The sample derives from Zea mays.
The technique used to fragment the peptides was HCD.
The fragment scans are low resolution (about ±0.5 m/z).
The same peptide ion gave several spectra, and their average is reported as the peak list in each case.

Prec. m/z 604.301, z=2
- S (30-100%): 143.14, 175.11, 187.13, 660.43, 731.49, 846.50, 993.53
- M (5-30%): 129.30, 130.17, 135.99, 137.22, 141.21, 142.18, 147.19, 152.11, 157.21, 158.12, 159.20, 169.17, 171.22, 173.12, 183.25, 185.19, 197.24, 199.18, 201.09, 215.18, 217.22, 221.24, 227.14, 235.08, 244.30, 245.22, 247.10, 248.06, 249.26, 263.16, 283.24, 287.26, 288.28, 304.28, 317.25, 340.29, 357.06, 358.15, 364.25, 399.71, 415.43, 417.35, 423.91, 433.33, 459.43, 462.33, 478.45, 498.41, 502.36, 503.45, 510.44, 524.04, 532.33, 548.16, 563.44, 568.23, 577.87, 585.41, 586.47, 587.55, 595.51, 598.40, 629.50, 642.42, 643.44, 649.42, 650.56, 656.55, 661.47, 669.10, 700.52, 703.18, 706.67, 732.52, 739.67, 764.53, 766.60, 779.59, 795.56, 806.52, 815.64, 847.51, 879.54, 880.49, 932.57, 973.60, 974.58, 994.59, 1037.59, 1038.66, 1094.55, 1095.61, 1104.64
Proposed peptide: LTFDAQVEER (very strong)
Elemental formula: C52H82N14O19 | Explained intensity: 44% | Cleavages seen: 9 of 9 | Order not shown by the fragments: none
Marked peaks: 993.53 = y8, 846.50 = y7, 731.49 = y6, 175.11 = y1, 187.13 = a2, 660.43 = y5, 994.59 = y8 iso1, 532.33 = y4, 215.18 = b2, 1094.55 = y9, 732.52 = y6 iso1, 847.51 = y7 iso1, 304.28 = y2, 433.33 = y3, 197.24 = b2-H2O, 595.51 = p-H2O^2+, 423.91 = y7^2+, 642.42 = y5-H2O, 459.43 = b4-H2O, 661.47 = y5 iso1, 287.26 = y2-NH3, 158.12 = y1-NH3, 157.21 = y1-H2O, 1095.61 = y9 iso1